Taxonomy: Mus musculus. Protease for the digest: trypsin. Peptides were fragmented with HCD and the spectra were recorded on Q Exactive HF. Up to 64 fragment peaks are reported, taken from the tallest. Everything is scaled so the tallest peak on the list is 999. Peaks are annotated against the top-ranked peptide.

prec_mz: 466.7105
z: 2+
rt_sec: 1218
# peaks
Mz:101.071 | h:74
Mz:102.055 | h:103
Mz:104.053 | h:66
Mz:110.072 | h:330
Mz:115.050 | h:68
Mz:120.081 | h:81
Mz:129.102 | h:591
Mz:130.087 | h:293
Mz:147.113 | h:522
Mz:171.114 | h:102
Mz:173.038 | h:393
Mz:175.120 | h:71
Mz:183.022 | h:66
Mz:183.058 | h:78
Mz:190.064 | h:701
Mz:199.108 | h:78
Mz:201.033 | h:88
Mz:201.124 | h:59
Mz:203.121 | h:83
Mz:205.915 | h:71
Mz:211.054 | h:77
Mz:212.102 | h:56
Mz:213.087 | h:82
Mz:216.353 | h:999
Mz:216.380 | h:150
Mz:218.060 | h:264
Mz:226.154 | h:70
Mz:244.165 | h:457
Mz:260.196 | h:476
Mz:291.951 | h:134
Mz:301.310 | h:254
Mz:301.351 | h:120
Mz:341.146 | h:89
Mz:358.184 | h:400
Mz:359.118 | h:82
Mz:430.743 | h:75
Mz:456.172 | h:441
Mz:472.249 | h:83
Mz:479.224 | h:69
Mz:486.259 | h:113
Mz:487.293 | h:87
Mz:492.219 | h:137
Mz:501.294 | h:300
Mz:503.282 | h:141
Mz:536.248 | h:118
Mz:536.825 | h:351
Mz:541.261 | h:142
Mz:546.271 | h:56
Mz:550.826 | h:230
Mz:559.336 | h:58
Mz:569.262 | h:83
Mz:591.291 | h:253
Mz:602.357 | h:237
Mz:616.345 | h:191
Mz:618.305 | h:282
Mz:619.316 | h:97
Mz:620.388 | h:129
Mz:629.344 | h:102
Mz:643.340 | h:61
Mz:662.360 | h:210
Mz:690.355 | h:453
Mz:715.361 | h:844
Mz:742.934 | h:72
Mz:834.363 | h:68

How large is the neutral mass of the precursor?
It comes to 931.406 Da, via (m/z − 1.00728) × 2.

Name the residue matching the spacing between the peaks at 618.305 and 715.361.
The interval measures 97.056 and matches proline (P), residue mass 97.053.

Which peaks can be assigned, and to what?
imm Q = 101.071, y1-H2O = 129.102, y1-NH3 = 130.087, y1 = 147.113, a2 = 190.064, b2-NH3 = 201.033, b2 = 218.060, y2 = 260.196, internal-PDQ = 341.146, y6 2+ = 358.184, internal-DQD = 359.118, internal-PDQD = 456.172, y4-NH3 = 486.259, y4 = 503.282, y5 = 618.305, y6 = 715.361

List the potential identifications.
NCPDQDLK
P(correct): 99%
Could also be: none

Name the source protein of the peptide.
Calcium-dependent secretion activator 1 (Cadps, Q80TJ1), residues 500 to 507.